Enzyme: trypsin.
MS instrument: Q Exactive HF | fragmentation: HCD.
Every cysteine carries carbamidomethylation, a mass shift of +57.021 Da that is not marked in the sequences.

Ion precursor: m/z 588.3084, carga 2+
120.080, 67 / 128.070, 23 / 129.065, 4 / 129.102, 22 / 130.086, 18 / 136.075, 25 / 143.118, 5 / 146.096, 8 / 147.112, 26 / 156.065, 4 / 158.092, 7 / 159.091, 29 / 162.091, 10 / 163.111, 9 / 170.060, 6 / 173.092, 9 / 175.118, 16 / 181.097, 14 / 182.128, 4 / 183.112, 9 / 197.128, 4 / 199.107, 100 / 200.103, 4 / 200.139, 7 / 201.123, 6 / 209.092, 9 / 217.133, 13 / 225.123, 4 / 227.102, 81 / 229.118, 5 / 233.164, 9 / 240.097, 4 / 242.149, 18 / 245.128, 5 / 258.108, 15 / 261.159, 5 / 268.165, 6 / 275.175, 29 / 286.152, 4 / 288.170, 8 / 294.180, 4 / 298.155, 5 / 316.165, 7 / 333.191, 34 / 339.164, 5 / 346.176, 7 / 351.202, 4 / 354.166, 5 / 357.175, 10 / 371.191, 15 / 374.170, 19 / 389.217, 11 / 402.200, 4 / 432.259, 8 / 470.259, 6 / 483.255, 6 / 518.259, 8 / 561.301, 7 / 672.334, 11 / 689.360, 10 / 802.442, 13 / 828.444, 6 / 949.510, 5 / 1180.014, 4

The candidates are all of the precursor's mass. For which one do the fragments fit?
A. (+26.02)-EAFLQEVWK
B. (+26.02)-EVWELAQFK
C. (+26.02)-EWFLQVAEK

It is A, (+26.02)-EAFLQEVWK.

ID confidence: 85%
Peak identities:
147.112 y1
333.191 y2
432.259 y3
561.301 y4
689.360 y5
802.442 y6
949.510 y7
156.065 b1
227.102 b2
374.170 b3
129.102 y1-H2O
130.086 y1-NH3
316.165 y2-NH3
672.334 y5-NH3
209.092 b2-H2O
128.070 a1
199.107 a2
346.176 a3
201.123 int EV-CO
229.118 int EV
233.164 int FL-CO
240.097 int QE-H2O
242.149 int LQ
258.108 int QE
261.159 int FL
286.152 int VW
339.164 int QEV-H2O
357.175 int QEV
371.191 int LQE
389.217 int FLQ
470.259 int LQEV
518.259 int FLQE
120.080 immonium F
159.091 immonium W